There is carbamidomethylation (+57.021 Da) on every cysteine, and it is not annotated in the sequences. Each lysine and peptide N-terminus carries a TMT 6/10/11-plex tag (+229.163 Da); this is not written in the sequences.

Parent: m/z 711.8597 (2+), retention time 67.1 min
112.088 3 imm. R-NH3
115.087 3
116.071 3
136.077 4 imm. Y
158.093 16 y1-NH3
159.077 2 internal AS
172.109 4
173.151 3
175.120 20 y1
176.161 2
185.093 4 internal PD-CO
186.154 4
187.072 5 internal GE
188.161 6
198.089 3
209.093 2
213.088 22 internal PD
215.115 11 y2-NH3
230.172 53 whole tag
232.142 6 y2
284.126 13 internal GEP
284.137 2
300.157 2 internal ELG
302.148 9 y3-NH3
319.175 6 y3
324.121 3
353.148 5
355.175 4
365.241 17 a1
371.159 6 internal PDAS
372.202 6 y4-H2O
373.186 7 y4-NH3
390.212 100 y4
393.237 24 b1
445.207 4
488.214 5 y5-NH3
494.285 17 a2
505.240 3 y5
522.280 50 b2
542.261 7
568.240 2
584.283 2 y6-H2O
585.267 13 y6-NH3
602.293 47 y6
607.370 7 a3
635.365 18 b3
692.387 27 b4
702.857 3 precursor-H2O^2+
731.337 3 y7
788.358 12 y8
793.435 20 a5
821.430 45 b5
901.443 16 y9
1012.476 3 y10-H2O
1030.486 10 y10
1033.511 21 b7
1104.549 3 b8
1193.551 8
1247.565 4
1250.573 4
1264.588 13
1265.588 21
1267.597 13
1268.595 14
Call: YELGEPDASGR - very high
Elemental formula: C58[13C]4H96N15[15N]O22; Calculated monoisotopic mass: 1421.6990 Da; Matched intensity: 83%; Cleavages seen: 10 of 10; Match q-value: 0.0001; Protein's organism: Desulfitobacterium hafniense

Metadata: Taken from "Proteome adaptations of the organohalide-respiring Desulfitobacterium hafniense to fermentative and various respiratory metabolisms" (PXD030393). Source organism: Desulfitobacterium hafniense DCB-2. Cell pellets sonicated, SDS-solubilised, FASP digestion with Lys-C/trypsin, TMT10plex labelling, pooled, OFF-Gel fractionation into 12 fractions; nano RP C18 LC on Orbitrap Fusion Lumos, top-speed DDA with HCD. The sample: strain: DCB-2; material: cells; extract: OFF-Gel peptide fraction; fraction: 01. Proteolysis: trypsin. Instrument: Orbitrap Fusion Lumos, HCD.